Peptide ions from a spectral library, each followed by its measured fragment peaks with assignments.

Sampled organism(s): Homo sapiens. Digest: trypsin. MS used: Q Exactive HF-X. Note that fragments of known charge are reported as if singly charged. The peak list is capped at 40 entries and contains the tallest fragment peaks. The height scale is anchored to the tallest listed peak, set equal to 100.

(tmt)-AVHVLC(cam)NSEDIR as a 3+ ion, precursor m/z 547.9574
110.071 (36) immonium H
133.043 (5) immonium C(cam)
158.093 (3) y(1)-NH3+
173.150 (5)
175.119 (17) y(1)+
176.160 (4)
186.153 (2)
188.160 (3)
214.475 (4)
230.171 (81) intact tag
248.181 (3)
271.177 (3) y(2)-NH3+
273.213 (3) a(1)+
275.082 (3) internal C(cam)N
288.204 (51) y(2)+
301.208 (16) b(1)+
313.245 (2)
330.271 (3)
372.282 (8) a(2)+
376.277 (100)
390.236 (2)
391.233 (5)
393.243 (8)
400.277 (54) b(2)+
463.309 (5)
469.298 (10)
477.325 (19)
486.324 (4)
487.308 (2)
504.335 (13)
509.341 (25) a(3)+
530.351 (20)
537.336 (85) b(3)+
608.409 (4) a(4)+
619.305 (3) y(5)+
636.405 (14) b(4)+
733.350 (4) y(6)+
893.380 (4) y(7)+
894.383 (5)
1007.467 (7)
Confidence in the match: very strong, 99%